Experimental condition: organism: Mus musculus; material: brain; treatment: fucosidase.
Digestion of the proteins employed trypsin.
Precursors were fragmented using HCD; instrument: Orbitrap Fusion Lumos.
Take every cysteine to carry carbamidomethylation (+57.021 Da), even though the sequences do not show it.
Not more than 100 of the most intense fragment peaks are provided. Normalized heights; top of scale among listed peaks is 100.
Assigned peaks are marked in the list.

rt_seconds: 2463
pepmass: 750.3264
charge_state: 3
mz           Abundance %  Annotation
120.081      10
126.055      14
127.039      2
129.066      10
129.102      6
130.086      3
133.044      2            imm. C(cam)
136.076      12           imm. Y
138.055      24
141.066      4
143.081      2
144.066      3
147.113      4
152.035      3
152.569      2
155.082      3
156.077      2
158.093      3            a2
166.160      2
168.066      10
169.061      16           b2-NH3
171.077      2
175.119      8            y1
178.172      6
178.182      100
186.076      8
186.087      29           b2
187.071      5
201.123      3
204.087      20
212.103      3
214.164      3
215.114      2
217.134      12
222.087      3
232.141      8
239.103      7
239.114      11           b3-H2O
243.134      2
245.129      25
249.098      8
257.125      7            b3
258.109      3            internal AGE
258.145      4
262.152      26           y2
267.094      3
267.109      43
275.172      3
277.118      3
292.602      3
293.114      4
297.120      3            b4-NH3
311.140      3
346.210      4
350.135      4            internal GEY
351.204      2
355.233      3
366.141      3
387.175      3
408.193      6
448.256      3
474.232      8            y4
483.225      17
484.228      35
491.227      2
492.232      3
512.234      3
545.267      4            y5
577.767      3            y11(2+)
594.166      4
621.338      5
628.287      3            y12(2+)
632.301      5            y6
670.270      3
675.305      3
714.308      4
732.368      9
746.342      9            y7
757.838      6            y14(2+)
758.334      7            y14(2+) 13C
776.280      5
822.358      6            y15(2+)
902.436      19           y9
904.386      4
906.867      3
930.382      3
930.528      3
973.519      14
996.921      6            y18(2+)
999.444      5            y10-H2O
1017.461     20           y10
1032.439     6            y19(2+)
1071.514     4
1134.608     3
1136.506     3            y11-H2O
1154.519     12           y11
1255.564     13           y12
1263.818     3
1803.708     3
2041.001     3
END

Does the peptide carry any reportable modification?
Yes, namely deamidation on N12.

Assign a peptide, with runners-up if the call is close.
GQAGEYECVTHN(+0.98)GVNSAPDSR
Probability: 0.99